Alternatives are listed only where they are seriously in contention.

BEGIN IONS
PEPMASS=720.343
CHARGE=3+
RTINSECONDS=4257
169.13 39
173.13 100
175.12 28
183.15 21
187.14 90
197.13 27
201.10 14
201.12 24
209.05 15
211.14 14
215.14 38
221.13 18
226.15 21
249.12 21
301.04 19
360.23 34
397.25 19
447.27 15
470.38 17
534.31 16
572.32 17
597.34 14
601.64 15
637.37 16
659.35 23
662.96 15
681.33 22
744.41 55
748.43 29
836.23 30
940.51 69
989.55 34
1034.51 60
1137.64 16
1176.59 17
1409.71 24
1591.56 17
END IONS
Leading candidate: LTTEGQFNSFPMFSPDGKR [90%]
Modified residues: none | Molecular formula: C96H143N25O30S | Backbone bonds with an ion: 5 of 18 | Neutral mass: 2158.007 Da | Order not fixed by the main ion series: L1-T2, T3-F10, P11-F13, S14-D16, G17-K18
Interpreted peaks:
175.12	y1
360.23	y3
659.35	y6
1034.51	y9
215.14	b2
197.13	b2-H2O
187.14	a2

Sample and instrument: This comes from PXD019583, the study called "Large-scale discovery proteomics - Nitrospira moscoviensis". The sample was sourced from Nitrospira moscoviensis. Proteolysis was carried out with trypsin. The mass spectrometer used for acquisition was Q Exactive.